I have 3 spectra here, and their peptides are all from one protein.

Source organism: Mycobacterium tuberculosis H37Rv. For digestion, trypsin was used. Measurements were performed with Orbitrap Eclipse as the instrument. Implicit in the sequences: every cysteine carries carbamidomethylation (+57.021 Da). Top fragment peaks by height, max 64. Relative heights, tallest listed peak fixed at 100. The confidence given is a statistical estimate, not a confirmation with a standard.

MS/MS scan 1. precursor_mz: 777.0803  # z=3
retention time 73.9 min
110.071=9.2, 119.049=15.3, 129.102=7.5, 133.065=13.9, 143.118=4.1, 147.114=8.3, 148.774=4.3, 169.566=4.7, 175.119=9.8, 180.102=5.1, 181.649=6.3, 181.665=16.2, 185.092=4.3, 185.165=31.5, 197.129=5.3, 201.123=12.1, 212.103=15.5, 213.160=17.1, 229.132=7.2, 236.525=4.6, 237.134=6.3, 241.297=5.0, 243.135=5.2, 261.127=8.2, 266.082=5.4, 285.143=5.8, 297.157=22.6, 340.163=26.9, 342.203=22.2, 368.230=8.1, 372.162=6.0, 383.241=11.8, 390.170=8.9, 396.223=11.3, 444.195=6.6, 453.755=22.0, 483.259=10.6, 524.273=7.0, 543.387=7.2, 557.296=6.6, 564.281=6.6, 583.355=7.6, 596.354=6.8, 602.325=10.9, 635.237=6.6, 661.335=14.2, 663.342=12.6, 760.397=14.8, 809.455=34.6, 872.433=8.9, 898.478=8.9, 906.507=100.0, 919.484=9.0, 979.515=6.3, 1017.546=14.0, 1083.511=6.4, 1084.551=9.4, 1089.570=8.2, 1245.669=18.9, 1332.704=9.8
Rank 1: VLELM[Oxidation]PAQVSPNQPPETVHVK, secure, 99%
Peak identities:
m/z 110.071: immonium H
m/z 129.102: y1-H2O
m/z 147.114: y1
m/z 185.092: int(SP)
m/z 185.165: a2
m/z 201.123: int(TV)
m/z 212.103: int(PN)
m/z 213.160: b2
m/z 237.134: int(VH)
m/z 243.135: int(LE)
m/z 261.127: int(LM[Oxidation])
m/z 297.157: int(PAQ)
m/z 340.163: int(PNQ)
m/z 342.203: b3
m/z 372.162: int(ELM[Oxidation]-H2O)
m/z 383.241: y3
m/z 390.170: int(ELM[Oxidation])
m/z 396.223: y7-H2O++
m/z 444.195: int(M[Oxidation]PAQ)
m/z 453.755: y8++
m/z 483.259: int(PAQVS)
m/z 524.273: int(PPETV)
m/z 564.281: int(PETVH)
m/z 583.355: y5
m/z 602.325: b5
m/z 661.335: int(PPETVH)
m/z 809.455: y7
m/z 898.478: b8
m/z 906.507: y8
m/z 979.515: b9-H2O
m/z 1017.546: y9-NH3
m/z 1245.669: y11
m/z 1332.704: y12

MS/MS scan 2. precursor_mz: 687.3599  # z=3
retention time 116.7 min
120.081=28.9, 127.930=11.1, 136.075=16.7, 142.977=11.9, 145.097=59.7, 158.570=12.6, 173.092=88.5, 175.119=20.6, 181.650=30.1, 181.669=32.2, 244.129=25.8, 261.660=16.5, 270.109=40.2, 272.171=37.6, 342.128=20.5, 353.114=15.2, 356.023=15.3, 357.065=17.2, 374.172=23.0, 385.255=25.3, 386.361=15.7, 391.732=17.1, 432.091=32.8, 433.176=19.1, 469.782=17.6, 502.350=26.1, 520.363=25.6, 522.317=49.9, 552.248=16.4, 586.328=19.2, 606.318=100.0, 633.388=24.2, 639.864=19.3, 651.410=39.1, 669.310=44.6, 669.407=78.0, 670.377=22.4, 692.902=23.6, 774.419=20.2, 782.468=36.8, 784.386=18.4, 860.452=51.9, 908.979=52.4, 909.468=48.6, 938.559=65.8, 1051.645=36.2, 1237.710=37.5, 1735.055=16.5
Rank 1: TAAPGDYFGEIGVLFHLPR, secure, 99%
Peak identities:
m/z 120.081: immonium F
m/z 136.075: immonium Y
m/z 145.097: a2
m/z 173.092: b2
m/z 175.119: y1
m/z 244.129: b3
m/z 261.660: y4++
m/z 270.109: int(PGD)
m/z 272.171: y2
m/z 385.255: y3
m/z 391.732: y6++
m/z 469.782: y8++
m/z 522.317: y4
m/z 606.318: y16+++
m/z 692.902: y12++
m/z 774.419: y13++
m/z 782.468: y6
m/z 860.452: y15++
m/z 908.979: y16++
m/z 938.559: y8
m/z 1051.645: y9
m/z 1237.710: y11

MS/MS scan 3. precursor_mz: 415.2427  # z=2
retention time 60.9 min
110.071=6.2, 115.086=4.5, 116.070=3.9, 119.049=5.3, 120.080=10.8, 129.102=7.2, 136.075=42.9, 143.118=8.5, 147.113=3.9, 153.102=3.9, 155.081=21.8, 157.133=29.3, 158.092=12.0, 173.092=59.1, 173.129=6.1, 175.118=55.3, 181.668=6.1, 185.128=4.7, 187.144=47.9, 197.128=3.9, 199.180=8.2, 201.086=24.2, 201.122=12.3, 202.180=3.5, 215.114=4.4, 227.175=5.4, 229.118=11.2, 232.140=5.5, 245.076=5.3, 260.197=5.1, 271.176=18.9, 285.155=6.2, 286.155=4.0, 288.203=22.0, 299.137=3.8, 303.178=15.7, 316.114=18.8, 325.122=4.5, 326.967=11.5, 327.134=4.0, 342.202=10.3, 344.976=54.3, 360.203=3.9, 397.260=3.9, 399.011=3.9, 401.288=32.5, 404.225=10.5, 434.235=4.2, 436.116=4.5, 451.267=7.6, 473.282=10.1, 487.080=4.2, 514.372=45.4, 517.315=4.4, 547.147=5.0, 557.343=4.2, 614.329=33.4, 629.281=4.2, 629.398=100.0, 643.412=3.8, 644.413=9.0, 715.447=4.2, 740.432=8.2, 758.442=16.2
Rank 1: AEDLLIR, secure, 99%
Peak identities:
m/z 158.092: y1-NH3
m/z 173.092: a2
m/z 175.118: y1
m/z 199.180: int(LL-CO)
m/z 201.086: b2
m/z 201.122: int(DL-CO)
m/z 227.175: int(LL)
m/z 229.118: int(DL)
m/z 245.076: int(ED)
m/z 271.176: y2-NH3
m/z 288.203: y2
m/z 316.114: b3
m/z 342.202: int(DLL)
m/z 401.288: y3
m/z 514.372: y4
m/z 629.398: y5
m/z 740.432: y6-H2O
m/z 758.442: y6

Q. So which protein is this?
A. Uncharacterized ABC transporter ATP-binding protein Rv2564 (Rv2564, P9WQI5).

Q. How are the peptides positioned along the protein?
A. AEDLLIR (124-130), VLELMPAQVSPNQPPETVHVK (212-232), TAAPGDYFGEIGVLFHLPR (271-289).

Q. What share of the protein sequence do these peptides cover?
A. 14% (47 of 330 residues).